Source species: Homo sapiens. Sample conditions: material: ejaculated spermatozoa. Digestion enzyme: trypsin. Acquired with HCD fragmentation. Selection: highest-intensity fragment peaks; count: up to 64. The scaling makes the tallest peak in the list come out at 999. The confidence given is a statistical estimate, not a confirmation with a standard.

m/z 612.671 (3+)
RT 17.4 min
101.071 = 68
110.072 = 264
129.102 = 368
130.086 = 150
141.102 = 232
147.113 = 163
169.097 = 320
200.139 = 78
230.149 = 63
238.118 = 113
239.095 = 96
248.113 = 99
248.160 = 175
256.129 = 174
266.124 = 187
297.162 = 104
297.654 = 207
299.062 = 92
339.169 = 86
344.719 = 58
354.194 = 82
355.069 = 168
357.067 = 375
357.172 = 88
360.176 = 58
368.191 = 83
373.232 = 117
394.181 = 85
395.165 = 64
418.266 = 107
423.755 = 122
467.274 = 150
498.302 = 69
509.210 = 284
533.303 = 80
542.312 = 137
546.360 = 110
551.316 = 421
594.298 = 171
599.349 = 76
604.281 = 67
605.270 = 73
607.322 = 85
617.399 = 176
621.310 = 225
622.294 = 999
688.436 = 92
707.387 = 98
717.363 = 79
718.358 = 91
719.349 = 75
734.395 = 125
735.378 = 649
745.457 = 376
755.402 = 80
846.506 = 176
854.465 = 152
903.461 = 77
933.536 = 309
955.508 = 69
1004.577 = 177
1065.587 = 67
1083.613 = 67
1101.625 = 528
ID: GAHQN[Deamidated]IIPASTGAAKAVTK
Estimated confidence: 0.55
Other contenders: GAHQ[Deamidated]NIIPASTGAAKAVTK 0.45
The doubt is over which residue is modified.
Protein: Glyceraldehyde-3-phosphate dehydrogenase, testis-specific (GAPDHS, O14556)
Residues: 273-291
Species: Homo sapiens
Precursor neutral mass: 1834.991 Da
Fragment assignments, taking the likeliest candidate: 147.113 (y1); 248.160 (y2); 418.266 (y4); 546.360 (y5); 617.399 (y6); 688.436 (y7); 344.719 (y7++); 745.457 (y8); 373.232 (y8++); 846.506 (y9); 423.755 (y9++); 933.536 (y10); 467.274 (y10++); 1004.577 (y11); 1101.625 (y12); 551.316 (y12++); 854.465 (y17++); 266.124 (b3); 394.181 (b4); 509.210 (b5); 622.294 (b6); 735.378 (b7); 368.191 (b7++); 903.461 (b9); 129.102 (y1-H2O); 130.086 (y1-NH3); 230.149 (y2-H2O); 1083.613 (y12-H2O); 542.312 (y12-H2O++); 599.349 (y13-NH3++); 248.113 (b3-H2O); 604.281 (b6-H2O); 605.270 (b6-NH3); 717.363 (b7-H2O); 718.358 (b7-NH3); 101.071 (a2); 594.298 (a6); 707.387 (a7); 141.102 (int(PA-CO)); 169.097 (int(PA)); 200.139 (int(AK)); 238.118 (int(PAS-H2O)); 256.129 (int(PAS)); 110.072 (immonium H)